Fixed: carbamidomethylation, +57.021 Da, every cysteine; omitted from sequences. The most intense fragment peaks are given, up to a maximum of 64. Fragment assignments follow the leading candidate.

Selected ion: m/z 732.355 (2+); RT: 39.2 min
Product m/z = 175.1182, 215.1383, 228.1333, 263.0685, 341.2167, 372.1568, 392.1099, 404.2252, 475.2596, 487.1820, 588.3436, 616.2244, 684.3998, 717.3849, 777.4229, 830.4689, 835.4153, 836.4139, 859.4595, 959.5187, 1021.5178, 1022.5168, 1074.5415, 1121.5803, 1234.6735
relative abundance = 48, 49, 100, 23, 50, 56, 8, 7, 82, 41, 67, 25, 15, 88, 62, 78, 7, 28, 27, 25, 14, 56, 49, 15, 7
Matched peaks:
y1 +R: 175.1182
y3 +QT: 404.2252
y4 +A: 475.2596
y5 +I: 588.3436
y6 +E: 717.3849
y7 +L: 830.4689
y8 +E: 959.5187
y9 +D: 1074.5415
b3-H2O: 372.1568
b4-H2O: 487.1820
b5-H2O: 616.2244
a2: 215.1383
internal-M[Oxidation]D: 263.0685
internal-M[Oxidation]DE: 392.1099
Top hit: EIM[Oxidation]DELEIAQTR
Chance of being right: 0.99
Theoretical neutral mass: 1462.6974 Da
Explained intensity: 63%
Backbone bonds with an ion: 8 of 11
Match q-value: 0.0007
Precursor neutral mass: 1462.695 Da

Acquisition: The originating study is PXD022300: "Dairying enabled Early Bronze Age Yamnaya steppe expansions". Conditions of this sample: organism: Homo sapiens; material: dental calculus (ancient). Cleaved with trypsin. Instrument for these spectra: Q Exactive HF.